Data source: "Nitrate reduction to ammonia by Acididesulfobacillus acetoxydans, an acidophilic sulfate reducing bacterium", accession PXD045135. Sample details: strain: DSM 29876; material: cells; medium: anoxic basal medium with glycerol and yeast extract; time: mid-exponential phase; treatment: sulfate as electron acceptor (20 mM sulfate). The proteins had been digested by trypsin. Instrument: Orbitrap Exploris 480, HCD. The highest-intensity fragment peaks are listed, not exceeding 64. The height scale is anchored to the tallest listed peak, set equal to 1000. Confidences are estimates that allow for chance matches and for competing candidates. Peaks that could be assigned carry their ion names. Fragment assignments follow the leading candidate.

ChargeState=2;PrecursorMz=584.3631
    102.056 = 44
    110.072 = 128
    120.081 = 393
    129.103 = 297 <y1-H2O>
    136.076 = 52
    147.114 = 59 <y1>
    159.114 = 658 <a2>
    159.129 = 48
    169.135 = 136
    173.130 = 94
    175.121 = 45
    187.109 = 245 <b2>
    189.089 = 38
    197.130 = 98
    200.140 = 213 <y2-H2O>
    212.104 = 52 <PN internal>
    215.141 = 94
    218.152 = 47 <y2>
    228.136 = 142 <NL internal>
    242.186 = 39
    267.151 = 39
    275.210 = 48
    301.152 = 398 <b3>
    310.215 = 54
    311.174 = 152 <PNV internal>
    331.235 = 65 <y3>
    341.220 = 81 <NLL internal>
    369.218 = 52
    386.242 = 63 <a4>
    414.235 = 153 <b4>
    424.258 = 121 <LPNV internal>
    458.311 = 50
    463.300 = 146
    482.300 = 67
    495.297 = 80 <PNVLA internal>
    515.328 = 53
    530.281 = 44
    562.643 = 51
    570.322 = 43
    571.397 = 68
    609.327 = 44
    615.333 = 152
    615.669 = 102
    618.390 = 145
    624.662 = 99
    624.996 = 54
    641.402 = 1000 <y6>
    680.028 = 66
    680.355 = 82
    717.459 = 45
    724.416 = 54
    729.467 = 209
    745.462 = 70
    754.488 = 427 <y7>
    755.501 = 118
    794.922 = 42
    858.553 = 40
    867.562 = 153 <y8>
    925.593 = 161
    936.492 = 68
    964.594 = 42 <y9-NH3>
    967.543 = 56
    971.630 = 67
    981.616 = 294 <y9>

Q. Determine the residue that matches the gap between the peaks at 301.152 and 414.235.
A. The distance between the peaks is 113.083, which fits the residue mass of leucine or isoleucine (L/I), 113.084.

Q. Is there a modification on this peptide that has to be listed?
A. Nope.

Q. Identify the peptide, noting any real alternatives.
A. SVNLLPNVLAK (very high)

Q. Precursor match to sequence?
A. The theoretical m/z is 584.3584, which gives an error of +8.0 ppm.